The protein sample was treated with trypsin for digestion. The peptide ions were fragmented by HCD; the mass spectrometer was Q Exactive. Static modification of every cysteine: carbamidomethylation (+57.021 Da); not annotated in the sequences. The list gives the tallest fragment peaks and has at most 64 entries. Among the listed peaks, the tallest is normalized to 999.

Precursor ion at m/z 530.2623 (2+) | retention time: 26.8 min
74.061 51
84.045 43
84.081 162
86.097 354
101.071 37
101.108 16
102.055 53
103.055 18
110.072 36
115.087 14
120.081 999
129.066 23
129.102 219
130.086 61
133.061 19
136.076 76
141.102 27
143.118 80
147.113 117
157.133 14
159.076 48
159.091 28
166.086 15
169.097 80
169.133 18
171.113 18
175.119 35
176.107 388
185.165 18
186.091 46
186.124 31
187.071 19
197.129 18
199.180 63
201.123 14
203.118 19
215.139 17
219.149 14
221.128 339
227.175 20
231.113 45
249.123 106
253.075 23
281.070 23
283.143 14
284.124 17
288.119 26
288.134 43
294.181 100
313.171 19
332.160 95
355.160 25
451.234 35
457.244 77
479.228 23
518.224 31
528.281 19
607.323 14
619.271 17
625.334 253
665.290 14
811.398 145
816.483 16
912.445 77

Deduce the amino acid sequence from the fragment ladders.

Precursor m/z = 530.2623, charge = 2+, neutral mass = 1058.510 Da.

y ions: C-terminus first, starting mass water plus a proton (19.018):
y1 147.113: +128.095 = K
y2 294.181: +147.068 = F
y3 457.244: +163.063 = Y
y4 528.281: +71.037 = A
y5 625.334: +97.053 = P
y? 811.398: +186.064 = a gap (could be W, or A + D, or E + G, in either order)
y? 912.445: +101.047 = T
Taking the last y ion from MH+ leaves 147.07 = F

These steps get as far as FT{186.064}PAYFK, leaving the gaps open.

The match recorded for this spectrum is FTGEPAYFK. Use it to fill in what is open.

The gap of 186.064 is GE, calculated 186.064.
The whole peptide comes to 1058.507 Da, against 1058.510 measured.

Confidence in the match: 0.99
Peaks accounted for: {"immonium F": 120.08, "a2+": 221.13, "y5+": 625.33, "y1-H2O+": 129.10, "immonium K-NH3": 84.08, "y7+": 811.40, "y1+": 147.11, "b2+": 249.12, "y2+": 294.18, "int PAY": 332.16, "int PA": 169.10, "y8+": 912.45, "y3+": 457.24, "immonium Y": 136.08, "y1-NH3+": 130.09, "immonium E": 102.06, "immonium T": 74.06, "int TG": 159.08, "b2-H2O+": 231.11, "immonium E-H2O": 84.05, "b3-H2O+": 288.13, "int PA-CO": 141.10, "int TGE": 288.12, "int GEPA": 355.16, "int PAYF": 479.23, "y4+": 528.28, "y5++": 313.17, "int GE": 187.07, "int GEP": 284.12, "immonium K": 101.11}